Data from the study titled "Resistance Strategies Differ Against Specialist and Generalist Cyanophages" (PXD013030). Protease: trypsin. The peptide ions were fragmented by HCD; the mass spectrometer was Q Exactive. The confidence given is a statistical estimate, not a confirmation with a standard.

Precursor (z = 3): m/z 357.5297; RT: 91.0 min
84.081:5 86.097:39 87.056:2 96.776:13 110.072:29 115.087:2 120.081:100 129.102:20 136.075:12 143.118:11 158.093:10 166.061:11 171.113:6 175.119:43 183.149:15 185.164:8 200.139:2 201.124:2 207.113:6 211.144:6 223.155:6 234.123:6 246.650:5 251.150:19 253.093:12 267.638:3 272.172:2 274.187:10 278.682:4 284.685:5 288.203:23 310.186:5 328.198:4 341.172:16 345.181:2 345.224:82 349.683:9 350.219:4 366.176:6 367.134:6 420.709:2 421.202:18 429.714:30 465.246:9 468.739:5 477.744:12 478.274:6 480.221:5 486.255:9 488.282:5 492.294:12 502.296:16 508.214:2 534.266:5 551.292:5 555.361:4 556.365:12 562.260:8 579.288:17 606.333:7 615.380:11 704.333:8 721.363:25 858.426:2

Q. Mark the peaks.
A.
| m/z | ion |
|---|---|
| 120.081 | immonium F |
| 345.224 | y3 |
| 175.119 | y1 |
| 86.097 | immonium L/I |
| 110.072 | immonium H |
| 721.363 | y6 |
| 288.203 | y2 |
| 251.150 | b2 |
| 579.288 | b5 |
| 492.294 | y4 |
| 143.118 | internal GL-CO |
| 158.093 | y1-NH3 |
| 704.333 | y6-NH3 |
| 562.260 | b5-NH3 |
| 171.113 | internal GL |
| 223.155 | a2 |
| 551.292 | a5 |
| 246.650 | y4(2+) |
| 328.198 | y3-NH3 |
| 350.219 | b3 |
| 87.056 | immonium N |

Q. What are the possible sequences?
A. HLVNDFGLR [good]

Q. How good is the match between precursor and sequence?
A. The error is +0.4 ppm relative to the theoretical m/z of 357.5296.

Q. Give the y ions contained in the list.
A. y1, y2, y3, y4 and y6.

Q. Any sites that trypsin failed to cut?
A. No site was missed.

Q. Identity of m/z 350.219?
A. It is b3 at m/z 350.219: the first 3 residues (HLV), charge 1+.